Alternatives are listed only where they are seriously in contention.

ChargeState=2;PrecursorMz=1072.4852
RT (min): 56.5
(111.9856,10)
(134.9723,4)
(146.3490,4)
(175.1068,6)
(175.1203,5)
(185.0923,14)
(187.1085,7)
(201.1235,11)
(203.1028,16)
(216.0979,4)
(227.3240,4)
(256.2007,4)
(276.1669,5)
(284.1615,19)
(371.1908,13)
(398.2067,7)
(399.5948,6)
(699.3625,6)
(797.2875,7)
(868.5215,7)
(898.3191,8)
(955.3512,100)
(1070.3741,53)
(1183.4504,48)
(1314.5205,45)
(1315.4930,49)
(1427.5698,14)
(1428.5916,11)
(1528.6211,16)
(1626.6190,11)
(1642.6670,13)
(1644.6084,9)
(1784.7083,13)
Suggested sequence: TTVSLNTIMIDGTGMC[Carbamidomethyl]GGC[Carbamidomethyl]R, probability 99%
Chemical formula: C84H146N26O31S4
Monoisotopic mass: 2142.9530 Da
Mass error: +1.3 ppm
Cleavages seen: 11 of 19
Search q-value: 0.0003
Residues whose order the peaks leave open: V3-L5, G14-C19
Assignments: y_9 (955.3512), y_10 (1070.3741), y_11 (1183.4504), y_12 (1314.5205), b_3-18 (284.1615), y_14 (1528.6211), b_2 (203.1028), b_2-18 (185.0923), y_13 (1427.5698), b_4-18 (371.1908), y_15 (1642.6670), int TV (201.1235), y_8 (898.3191), y_7 (797.2875), int VS (187.1085), b_7-18 (699.3625), a_2 (175.1068), y_1 (175.1203), int NT (216.0979)

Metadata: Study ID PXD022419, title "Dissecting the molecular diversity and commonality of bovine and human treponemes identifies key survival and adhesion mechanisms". The sample: organism: Treponema pedis; material: cell pellet. Enzymatic digestion was performed using trypsin. These spectra were measured on Q Exactive.